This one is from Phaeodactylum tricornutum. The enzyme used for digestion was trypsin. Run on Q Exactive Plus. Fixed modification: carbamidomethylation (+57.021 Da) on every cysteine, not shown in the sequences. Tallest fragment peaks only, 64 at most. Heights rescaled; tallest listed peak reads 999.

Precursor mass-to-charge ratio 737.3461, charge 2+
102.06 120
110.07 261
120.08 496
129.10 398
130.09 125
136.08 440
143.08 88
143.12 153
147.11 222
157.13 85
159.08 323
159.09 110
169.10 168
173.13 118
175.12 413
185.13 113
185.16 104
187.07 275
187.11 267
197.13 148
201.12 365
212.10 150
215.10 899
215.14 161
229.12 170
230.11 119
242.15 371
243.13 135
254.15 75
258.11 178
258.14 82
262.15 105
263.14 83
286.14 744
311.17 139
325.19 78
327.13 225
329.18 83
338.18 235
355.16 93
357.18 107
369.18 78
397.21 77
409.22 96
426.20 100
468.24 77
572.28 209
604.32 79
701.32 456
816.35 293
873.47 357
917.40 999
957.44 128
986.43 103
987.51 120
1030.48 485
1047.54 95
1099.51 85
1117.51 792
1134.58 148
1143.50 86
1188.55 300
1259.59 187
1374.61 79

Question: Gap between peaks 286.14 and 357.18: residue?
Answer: Observed difference: 71.04. Matching residue: alanine (A). Residue mass: 71.04.

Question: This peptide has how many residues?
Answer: Its length is 13 residues.

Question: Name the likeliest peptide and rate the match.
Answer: VDAASITDEYFSR
Probability: 0.99

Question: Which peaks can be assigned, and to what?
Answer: y7 917.40, b2 215.10, y9 1117.51, b3 286.14, immonium F 120.08, y8 1030.48, y5 701.32, immonium Y 136.08, y1 175.12, internal SI 201.12, internal AS 159.08, y10 1188.55, y6 816.35, internal DA 187.07, a2 187.11, y4 572.28, y11 1259.59, internal DAA 258.11, internal AAS-H2O 212.10, immonium E 102.06, internal AAS 230.11, internal SI-CO 173.13, b4 357.18, y2 262.15, b5-H2O 426.20, y3 409.22, internal AA 143.08, y9-H2O 1099.51, a4 329.18, a3 258.14, y12 1374.61

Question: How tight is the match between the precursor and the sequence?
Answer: We calculate m/z 737.3464, so the error is -0.5 ppm.

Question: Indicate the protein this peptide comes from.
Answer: 60S ribosomal protein L6 (PTTT1_LOCUS46281, A0A8J9TCI9), residues 112 to 124.

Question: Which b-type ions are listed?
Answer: b2, b3 and b4.

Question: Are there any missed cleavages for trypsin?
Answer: Missed cleavages: none.